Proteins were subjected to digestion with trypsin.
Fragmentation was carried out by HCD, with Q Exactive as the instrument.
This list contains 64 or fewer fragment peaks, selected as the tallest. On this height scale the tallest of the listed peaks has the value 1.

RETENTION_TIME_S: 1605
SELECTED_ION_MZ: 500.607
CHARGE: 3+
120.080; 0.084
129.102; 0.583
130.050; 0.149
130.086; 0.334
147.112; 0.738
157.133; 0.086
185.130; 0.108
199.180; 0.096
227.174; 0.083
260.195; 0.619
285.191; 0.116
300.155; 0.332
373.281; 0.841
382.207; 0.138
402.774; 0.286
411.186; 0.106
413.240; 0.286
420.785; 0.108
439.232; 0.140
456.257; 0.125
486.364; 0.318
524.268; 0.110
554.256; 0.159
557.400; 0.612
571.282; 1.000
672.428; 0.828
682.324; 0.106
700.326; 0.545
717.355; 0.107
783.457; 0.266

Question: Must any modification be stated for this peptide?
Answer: No reportable modification.

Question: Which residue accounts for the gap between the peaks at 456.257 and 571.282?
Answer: The gap comes to 115.025. The residue that fits is aspartate (D), residue mass 115.027.

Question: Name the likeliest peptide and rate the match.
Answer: KGVNGDEQDAILLK
Probability correct: 0.99

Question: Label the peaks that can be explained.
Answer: b6 571.282, y3 373.281, y6 672.428, y1 147.112, y2 260.195, y5 557.400, y1-H2O 129.102, b7 700.326, y1-NH3 130.086, int DAI 300.155, y4 486.364, int DAIL 413.240, y7-NH3 783.457, b6-NH3 554.256, b5-NH3 439.232, b4-NH3 382.207, b5 456.257, b3 285.191, int AI 185.130, int IL-CO 199.180, int AI-CO 157.133, int IL 227.174